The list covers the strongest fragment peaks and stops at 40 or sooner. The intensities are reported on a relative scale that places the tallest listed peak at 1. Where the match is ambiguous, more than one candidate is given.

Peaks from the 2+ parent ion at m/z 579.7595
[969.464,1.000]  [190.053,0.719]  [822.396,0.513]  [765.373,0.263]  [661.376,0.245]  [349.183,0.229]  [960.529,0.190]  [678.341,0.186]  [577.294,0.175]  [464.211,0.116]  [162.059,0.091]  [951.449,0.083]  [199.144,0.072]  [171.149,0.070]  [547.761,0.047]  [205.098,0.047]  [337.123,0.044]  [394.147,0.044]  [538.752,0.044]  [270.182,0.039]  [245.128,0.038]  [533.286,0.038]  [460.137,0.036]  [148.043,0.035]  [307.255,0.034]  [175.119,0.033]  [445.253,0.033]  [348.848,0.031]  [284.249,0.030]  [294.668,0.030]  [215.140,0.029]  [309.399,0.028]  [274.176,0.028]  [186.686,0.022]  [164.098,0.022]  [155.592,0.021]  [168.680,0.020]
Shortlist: {"(+42.01)-M(+15.99)FGSTLDSSR": 0.99}
Chemical formula: C47H75N13O19S | Intensity explained: 77% | Bond coverage: 8 of 9 | Order not fixed by the main ion series: none
Interpreted peaks: 162.059 = a(1) | 175.119 = y(1) | 190.053 = b(1) | 205.098 = internal-FG | 215.140 = internal-TL | 337.123 = b(2) | 349.183 = y(3) | 394.147 = b(3) | 464.211 = y(4) | 547.761 = p-CH4SO++ | 577.294 = y(5) | 678.341 = y(6) | 765.373 = y(7) | 822.396 = y(8) | 951.449 = y(9)-H2O | 969.464 = y(9)

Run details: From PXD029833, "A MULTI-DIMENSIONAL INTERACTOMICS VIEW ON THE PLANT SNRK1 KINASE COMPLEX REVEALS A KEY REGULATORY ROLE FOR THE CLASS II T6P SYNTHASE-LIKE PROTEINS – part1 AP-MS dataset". Material from Arabidopsis thaliana was analysed. Peptides were produced with trypsin as the protease.